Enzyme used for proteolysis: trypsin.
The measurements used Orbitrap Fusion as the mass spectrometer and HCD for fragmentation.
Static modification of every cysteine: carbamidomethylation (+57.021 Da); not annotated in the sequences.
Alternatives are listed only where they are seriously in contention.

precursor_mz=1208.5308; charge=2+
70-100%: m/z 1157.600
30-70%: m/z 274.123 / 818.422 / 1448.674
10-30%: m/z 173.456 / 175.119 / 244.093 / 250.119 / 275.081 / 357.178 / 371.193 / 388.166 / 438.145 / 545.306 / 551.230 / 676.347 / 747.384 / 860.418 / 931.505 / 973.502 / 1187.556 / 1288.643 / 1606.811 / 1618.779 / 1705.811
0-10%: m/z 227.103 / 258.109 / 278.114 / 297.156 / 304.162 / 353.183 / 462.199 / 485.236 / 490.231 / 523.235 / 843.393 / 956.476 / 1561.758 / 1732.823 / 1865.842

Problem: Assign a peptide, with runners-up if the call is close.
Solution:
* LCNYCSGLCMPEIAAMGALER | very strong

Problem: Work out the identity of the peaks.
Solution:
m/z 175.119: y1
m/z 304.162: y2
m/z 545.306: y5
m/z 676.347: y6
m/z 747.384: y7
m/z 818.422: y8
m/z 931.505: y9
m/z 1157.600: y11
m/z 1288.643: y12
m/z 1448.674: y13
m/z 1561.758: y14
m/z 1618.779: y15
m/z 1705.811: y16
m/z 1865.842: y17
m/z 274.123: b2
m/z 388.166: b3
m/z 551.230: b4
m/z 523.235: a4
m/z 227.103: int(PE)
m/z 250.119: int(NY-28)
m/z 275.081: int(CN)
m/z 278.114: int(NY)
m/z 371.193: int(GALE)
m/z 438.145: int(CNY)

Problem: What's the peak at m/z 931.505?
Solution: That's y9 at m/z 931.505, in other words the last 9 residues (IAAMGALER), charge 1+.